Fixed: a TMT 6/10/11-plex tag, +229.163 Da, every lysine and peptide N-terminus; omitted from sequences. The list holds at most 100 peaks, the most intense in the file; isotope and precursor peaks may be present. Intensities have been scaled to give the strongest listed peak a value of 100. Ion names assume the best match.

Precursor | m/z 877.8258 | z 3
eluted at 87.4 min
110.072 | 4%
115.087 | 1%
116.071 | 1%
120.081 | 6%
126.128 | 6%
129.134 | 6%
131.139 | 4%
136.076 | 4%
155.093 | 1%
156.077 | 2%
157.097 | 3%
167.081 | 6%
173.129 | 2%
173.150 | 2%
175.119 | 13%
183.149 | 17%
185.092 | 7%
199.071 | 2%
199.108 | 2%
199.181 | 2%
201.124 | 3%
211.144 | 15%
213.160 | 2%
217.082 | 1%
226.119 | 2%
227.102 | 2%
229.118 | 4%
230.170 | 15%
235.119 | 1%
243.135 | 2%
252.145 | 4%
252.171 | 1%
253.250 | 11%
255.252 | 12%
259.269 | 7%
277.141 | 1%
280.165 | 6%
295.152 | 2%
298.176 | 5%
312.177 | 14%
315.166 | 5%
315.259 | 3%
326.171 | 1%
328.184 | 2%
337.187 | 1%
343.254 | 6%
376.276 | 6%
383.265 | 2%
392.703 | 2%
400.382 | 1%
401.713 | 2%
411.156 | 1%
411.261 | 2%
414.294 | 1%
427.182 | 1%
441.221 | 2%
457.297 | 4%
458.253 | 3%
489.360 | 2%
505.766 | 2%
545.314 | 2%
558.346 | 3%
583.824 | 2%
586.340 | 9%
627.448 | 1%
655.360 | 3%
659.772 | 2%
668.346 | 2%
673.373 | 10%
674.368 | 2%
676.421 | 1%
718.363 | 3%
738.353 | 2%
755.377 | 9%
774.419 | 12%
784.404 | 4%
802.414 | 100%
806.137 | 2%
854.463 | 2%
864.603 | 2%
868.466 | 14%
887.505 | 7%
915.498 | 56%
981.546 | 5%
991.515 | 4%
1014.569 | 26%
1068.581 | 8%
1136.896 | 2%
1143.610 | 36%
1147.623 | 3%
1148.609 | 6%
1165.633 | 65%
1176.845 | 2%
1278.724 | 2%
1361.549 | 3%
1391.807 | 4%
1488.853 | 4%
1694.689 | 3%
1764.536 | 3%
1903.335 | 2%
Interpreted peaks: 802.414 b5; 1165.633 y10; 915.498 b6; 1143.610 b8; 1014.569 b7; 183.149 internal PL-28; 230.170 tag ion; 211.144 internal PL; 312.177 y2; 868.466 y7; 175.119 y1; 774.419 a5; 673.373 b4; 586.340 b3; 755.377 y6; 1068.581 y9; 185.092 internal PS; 887.505 a6; 280.165 internal IPS-18; 343.254 b1; 167.081 internal PS-18; 129.134 tag reporter; 1148.609 y10-17; 126.128 tag reporter; 298.176 internal IPS; 315.166 internal LSN; 981.546 y8; 110.072 immonium H; 229.118 internal VE; 457.297 b2; 131.139 tag reporter; 1488.853 y13; 1391.807 y12; 784.404 b5-18; 315.259 a1; 157.097 internal PS-28; 201.124 internal SI; 1147.623 y10-18; 655.360 b4-18; 558.346 a3; 1278.724 y11; 295.152 y2-17; 738.353 y6-17; 199.071 internal ES-18; 199.108 internal EP-28; 227.102 internal EP; 668.346 y5; 441.221 y3; 411.261 internal LIPS; 173.129 internal SI-28; 213.160 internal IV; 243.135 internal EI; 217.082 internal ES; 326.171 internal VEP
Top hit: INESEIVEPLIPSILSNLEHR
Confidence in the match: 99%
Lower-ranked matches: none in contention
Mods: only the fixed ones | Formula: C114[13C]4H196N29[15N]O37 | Calculated monoisotopic mass: 2630.4482 Da | Mass error: +2.8 ppm | Matched intensity: 82% | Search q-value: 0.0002 | Protein match: Coatomer subunit beta (KIW84_076892, A0A9D4VXQ5) | Residues: 123-143 | Protein's organism: Pisum sativum | Order not fixed by the main ion series: N17-L18

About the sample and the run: Organism(s): Lathyrus oleraceus subsp. oleraceus. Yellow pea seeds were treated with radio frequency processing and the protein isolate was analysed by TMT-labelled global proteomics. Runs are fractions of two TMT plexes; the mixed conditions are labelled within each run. Digestion: trypsin. MS instrument: Q Exactive.